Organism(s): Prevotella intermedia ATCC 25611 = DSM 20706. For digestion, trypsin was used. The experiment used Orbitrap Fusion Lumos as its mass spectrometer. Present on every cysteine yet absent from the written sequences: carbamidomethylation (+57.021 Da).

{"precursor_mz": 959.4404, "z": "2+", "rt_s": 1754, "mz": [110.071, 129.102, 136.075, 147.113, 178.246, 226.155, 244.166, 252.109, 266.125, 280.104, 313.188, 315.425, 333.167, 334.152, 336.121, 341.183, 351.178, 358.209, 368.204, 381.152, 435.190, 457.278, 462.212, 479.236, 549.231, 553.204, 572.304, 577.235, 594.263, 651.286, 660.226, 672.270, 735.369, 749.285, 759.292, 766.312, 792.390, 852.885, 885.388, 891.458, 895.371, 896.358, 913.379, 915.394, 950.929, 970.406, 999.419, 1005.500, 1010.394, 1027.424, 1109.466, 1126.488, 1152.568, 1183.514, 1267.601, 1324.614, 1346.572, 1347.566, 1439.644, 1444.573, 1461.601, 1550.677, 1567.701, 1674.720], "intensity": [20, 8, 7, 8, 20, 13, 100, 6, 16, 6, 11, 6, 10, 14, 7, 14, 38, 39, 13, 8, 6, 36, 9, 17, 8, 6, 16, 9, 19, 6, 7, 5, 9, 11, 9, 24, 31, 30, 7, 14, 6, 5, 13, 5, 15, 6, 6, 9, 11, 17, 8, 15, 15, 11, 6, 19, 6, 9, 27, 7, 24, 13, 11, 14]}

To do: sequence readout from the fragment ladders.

From precursor m/z 959.4404 and charge 2+, the neutral mass comes to 1916.866 Da.

y series from the C-terminal end, starting value H2O + H+ (19.018):
y1 147.113: +128.095 = K
y2 244.166: +97.053 = P
y3 358.209: +114.043 = N
y4 457.278: +99.069 = V
y5 572.304: +115.026 = D
y6 735.369: +163.065 = Y
y7 792.390: +57.021 = G
y8 891.458: +99.068 = V
y9 1005.500: +114.042 = N
y10 1152.568: +147.068 = F
y11 1267.601: +115.033 = D
y12 1324.614: +57.013 = G
y13 1439.644: +115.030 = D
y14 1567.701: +128.057 = Q
Delta mass, final y ion to intact peptide (MH+): 350.17 = a gap, not read here

For the b series, read from the N-terminus and start from a proton (1.007):
b 351.178: +350.171 = a gap, not read here
b 479.236: +128.058 = Q
b 594.263: +115.027 = D
b 651.286: +57.023 = G
b 766.312: +115.026 = D
b 913.379: +147.067 = F
b 1027.424: +114.045 = N
b 1126.488: +99.064 = V
b 1183.514: +57.026 = G
b 1346.572: +163.058 = Y
b 1461.601: +115.029 = D
b 1674.720: +213.119 = a gap that may be G + R, or N + V (this step gives no order)
Delta mass, final b ion to full peptide (MH+ minus water): 225.14 = a gap that may be K + P (this step gives no order)

These singly charged ions give only part of the sequence: [gap 350.171]QDGDFNVGYDVNPK.

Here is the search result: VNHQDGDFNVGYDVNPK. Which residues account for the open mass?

- VNH: calculated 350.170, observed 350.171
The peptide's calculated mass is 1916.865 Da.

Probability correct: 99%
Assigned peaks:
110.07 immonium H
129.10 y1-18
136.08 immonium Y
147.11 y1
226.16 y2-18
244.17 y2
252.11 internal NH
266.13 internal HQ
333.17 b3-18
334.15 b3-17
336.12 internal GYD
341.18 y3-17
351.18 b3
358.21 y3
381.15 internal HQD
435.19 internal VGYD
457.28 y4
462.21 b4-17
479.24 b4
572.30 y5
577.24 b5-17
594.26 b5
651.29 b6
735.37 y6
749.29 b7-17
766.31 b7
792.39 y7
852.89 y15^2
885.39 a8
891.46 y8
895.37 b8-18
896.36 b8-17
913.38 b8
950.93 precursor-17^2
1005.50 y9
1010.39 b9-17
1027.42 b9
1109.47 b10-17
1126.49 b10
1152.57 y10
1183.51 b11
1267.60 y11
1324.61 y12
1346.57 b12
1347.57 b12 iso1
1439.64 y13
1444.57 b13-17
1461.60 b13
1550.68 y14-17
1567.70 y14
1674.72 b15